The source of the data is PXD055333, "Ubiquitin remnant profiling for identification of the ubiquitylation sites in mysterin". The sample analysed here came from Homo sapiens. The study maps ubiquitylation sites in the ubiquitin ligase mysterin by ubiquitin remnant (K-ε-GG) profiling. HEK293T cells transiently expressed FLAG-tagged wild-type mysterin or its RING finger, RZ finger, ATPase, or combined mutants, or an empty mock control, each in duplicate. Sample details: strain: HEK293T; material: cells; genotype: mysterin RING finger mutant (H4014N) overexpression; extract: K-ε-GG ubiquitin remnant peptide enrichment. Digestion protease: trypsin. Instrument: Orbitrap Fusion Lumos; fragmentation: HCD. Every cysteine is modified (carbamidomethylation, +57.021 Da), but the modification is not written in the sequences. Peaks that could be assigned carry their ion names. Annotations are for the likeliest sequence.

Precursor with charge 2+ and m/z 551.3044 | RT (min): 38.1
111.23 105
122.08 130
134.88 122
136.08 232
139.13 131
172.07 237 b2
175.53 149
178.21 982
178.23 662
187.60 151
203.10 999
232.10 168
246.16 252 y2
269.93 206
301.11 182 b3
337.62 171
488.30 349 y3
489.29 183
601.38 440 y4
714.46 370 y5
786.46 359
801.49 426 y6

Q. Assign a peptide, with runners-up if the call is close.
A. GNESLLK[+114.0429]AR
Posterior probability: 99%
Also possible: none close